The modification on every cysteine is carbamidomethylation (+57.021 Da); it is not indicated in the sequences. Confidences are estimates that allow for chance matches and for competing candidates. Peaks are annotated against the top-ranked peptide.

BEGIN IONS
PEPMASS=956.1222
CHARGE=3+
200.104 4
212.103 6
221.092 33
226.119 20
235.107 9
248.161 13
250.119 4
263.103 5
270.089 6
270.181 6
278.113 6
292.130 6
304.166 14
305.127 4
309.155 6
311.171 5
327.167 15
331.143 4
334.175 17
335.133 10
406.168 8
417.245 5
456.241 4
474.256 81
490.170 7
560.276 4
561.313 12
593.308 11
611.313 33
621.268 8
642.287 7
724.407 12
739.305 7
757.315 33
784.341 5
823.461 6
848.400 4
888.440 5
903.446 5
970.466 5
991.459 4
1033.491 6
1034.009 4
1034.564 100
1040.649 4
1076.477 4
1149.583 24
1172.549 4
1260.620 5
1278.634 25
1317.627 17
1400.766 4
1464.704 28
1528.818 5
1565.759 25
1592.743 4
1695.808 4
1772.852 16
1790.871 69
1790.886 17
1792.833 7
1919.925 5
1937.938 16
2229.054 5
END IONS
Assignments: {"212.103": "int(PN)", "221.092": "b2", "226.119": "int(PQ)", "248.161": "y2", "250.119": "int(NY-28)", "278.113": "int(NY)", "292.130": "int(YGA)", "304.166": "int(LW[+3.9949])", "305.127": "int(W[+3.9949]N)", "309.155": "int(PQT-18)", "311.171": "int(PNV)", "327.167": "int(PQT)", "334.175": "b3", "335.133": "int(NYG)", "456.241": "y4-18", "474.256": "y4", "561.313": "int(PNVIH)", "593.308": "y5-18", "611.313": "y5", "621.268": "b5-17", "642.287": "int(PQTWE)", "724.407": "y6", "757.315": "int(PQTWED)", "823.461": "y7", "1033.491": "y18(2+)", "1034.564": "y9", "1076.477": "b9", "1149.583": "y10", "1260.620": "y11-18", "1278.634": "y11", "1464.704": "y12", "1565.759": "y13", "1772.852": "y15-18", "1790.871": "y15", "1919.925": "y16-18", "1937.938": "y16", "2229.054": "y19"}
Possible peptides:
- GYLW[+3.9949]NYGAFPQTWEDPNVIHPETK	90%
Mods: oxidation to kynurenine on W4
Formula: C134H184N32O39
Bonds covered: 16 of 23
Protein match: Inorganic pyrophosphatase (BJF96_g1998, A0A2J8CCJ2)
Residues: 91-114
Organism: Verticillium dahliae

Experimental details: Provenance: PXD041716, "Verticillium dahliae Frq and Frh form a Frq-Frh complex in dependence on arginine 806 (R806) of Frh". Sample origin: Verticillium dahliae JR2. Experimental condition: strain: JR2; material: mycelium; medium: simulated xylem medium; time: 2 days; extract: GFP pull-down eluate. Cleaved with trypsin. The spectra were recorded on Q Exactive HF. Charge deconvolution was applied to those fragments whose charge was readable.